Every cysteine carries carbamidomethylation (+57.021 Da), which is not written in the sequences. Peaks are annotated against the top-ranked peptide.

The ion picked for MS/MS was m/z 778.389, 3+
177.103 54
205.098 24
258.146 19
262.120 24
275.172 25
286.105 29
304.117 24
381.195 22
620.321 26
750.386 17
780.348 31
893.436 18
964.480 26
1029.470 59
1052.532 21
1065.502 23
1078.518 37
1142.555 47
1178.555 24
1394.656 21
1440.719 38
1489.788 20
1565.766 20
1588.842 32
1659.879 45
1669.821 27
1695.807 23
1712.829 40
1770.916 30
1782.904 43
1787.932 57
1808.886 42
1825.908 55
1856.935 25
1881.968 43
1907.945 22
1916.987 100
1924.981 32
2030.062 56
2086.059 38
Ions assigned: 275.17 y2 +QK, 1394.66 y12, 1565.77 y13 +K(+43.01), 1712.83 y14 +F, 1825.91 y15 +L, 1924.98 y16 +V, 205.10 b2 +GF, 262.12 b3 +G, 258.15 y2-17, 1695.81 y14-17, 1808.89 y15-17, 1907.95 y16-17, 177.10 a2, 286.11 internal SES-18, 304.12 internal SES
ID: GFGFVLFK(+43.01)ESESVDKVMDQK
Match confidence: toss-up, 40%

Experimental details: Taxonomy: Homo sapiens. Protein digestion was performed with trypsin. Data were collected on Orbitrap Exploris 480. Fragments with a clear isotope pattern were recalculated as singly charged ions.